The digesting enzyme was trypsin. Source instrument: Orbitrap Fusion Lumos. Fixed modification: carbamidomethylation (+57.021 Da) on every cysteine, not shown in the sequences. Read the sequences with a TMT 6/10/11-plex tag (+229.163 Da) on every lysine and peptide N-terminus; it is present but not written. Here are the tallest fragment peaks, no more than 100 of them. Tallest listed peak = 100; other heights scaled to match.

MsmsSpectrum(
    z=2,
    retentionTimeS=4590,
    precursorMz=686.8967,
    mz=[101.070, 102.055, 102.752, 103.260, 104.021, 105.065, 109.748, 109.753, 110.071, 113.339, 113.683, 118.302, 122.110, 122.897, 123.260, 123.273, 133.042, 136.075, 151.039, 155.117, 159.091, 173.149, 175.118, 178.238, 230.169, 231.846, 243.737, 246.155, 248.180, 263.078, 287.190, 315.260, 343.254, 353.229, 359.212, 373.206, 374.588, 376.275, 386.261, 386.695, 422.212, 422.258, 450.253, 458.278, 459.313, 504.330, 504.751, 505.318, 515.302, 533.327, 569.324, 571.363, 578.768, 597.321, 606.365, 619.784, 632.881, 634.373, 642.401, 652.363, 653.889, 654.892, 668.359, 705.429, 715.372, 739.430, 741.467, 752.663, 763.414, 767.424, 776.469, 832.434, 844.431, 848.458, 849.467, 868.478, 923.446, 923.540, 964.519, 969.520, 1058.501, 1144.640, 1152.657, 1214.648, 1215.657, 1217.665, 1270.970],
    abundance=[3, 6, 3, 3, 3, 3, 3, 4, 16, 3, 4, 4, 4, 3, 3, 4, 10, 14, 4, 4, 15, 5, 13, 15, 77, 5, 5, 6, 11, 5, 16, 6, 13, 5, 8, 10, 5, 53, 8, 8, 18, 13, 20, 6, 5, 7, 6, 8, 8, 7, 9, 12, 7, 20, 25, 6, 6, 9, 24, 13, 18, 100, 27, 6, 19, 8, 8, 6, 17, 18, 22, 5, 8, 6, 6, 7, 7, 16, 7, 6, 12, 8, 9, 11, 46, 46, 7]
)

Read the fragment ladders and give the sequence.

With m/z 686.8967 and charge 2+, the precursor has a neutral mass of 1371.779 Da.

y ladder from the C-terminus, baseline water + proton = 19.018:
y1 376.275: +357.257 = K(+229.16)
y2 505.318: +129.043 = E
y3 606.365: +101.047 = T
y4 705.429: +99.064 = V
y5 776.469: +71.040 = A
y6 923.540: +147.071 = F
Delta mass, final y ion to intact peptide (MH+): 449.25 = a gap that may be G + Y, after taking off the terminal +229.16 (this step gives no order)

b series, reading in from the N-terminus, initial value a proton (1.007):
b1 287.190: +286.183 = G with the terminal +229.16
b2 450.253: +163.063 = Y
b3 597.321: +147.068 = F
b4 668.359: +71.038 = A
b5 767.424: +99.065 = V
b6 868.478: +101.054 = T
From the last b ion to the whole peptide (MH+ - H2O): 486.30 = a gap that may be E + K(+229.16) (this step gives no order)

The peptide assignment is GYFAVTEK, for which the calculated mass is 1371.780 Da.

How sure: confident, 99%
Labelled peaks:
102.055	imm(E)
136.075	imm(Y)
230.169	cleaved tag
287.190	b1+
376.275	y1+
422.258	a2+
450.253	b2+
505.318	y2+
569.324	a3+
597.321	b3+
606.365	y3+
668.359	b4+
705.429	y4+
739.430	a5+
767.424	b5+
776.469	y5+
868.478	b6+
923.540	y6+